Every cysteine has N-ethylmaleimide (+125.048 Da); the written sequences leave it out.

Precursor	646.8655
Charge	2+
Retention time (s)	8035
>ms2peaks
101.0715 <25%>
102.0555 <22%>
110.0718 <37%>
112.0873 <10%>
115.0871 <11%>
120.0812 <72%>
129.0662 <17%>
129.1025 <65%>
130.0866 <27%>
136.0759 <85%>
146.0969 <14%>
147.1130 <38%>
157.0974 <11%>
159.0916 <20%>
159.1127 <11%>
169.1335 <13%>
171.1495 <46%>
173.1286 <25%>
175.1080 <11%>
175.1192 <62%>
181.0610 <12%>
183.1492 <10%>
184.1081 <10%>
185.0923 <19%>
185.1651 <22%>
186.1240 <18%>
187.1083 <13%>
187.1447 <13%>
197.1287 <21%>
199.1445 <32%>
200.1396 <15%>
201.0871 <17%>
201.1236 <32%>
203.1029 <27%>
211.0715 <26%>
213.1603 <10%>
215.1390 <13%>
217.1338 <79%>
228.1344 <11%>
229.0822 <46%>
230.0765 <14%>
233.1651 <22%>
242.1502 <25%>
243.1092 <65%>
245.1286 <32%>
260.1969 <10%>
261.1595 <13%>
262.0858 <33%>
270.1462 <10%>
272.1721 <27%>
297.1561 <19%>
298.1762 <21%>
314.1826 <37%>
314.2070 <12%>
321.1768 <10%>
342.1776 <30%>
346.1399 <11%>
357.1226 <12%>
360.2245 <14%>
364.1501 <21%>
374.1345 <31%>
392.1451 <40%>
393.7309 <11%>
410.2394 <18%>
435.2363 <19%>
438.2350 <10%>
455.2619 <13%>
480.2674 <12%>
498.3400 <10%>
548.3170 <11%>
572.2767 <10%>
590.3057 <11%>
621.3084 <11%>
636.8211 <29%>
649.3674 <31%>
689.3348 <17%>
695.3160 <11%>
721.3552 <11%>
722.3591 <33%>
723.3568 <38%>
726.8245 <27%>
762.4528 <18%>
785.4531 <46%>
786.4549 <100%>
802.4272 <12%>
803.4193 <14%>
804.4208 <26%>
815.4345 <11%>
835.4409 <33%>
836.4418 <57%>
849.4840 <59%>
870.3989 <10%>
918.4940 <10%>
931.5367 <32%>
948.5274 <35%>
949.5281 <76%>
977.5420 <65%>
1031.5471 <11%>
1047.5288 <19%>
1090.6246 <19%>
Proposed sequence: TTIQSLTLYPR, confident
Mods: none | Formula: C58H97N15O18 | Monoisotopic mass: 1291.7136 Da | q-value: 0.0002 | Source protein: Symplekin (Sym, Q8MSU4) | Location: 1000-1010 | Organism: Drosophila melanogaster | Order taken from the database: none
Peak annotations: 101.0715 = imm(Q), 112.0873 = imm(R-NH3), 136.0759 = imm(Y), 175.1080 = a2+, 175.1192 = y1+, 185.0923 = b2-H2O+, 203.1029 = b2+, 272.1721 = y2+, 298.1762 = b3-H2O+, 435.2363 = y3+, 480.2674 = y8-H2O++, 548.3170 = y4+, 649.3674 = y5+, 762.4528 = y6+, 849.4840 = y7+, 977.5420 = y8+, 1090.6246 = y9+

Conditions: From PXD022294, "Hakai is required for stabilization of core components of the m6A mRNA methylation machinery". The sample originates from Drosophila melanogaster. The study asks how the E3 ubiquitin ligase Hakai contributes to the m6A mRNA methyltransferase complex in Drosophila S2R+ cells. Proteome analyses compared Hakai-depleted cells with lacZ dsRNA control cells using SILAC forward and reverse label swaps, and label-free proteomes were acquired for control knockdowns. Recorded for this sample: strain: S2R+; material: cells; genotype: control knockdown (lacZ dsRNA). Protease for the digest: trypsin. Fragment spectra were generated by HCD and measured on Q Exactive Plus.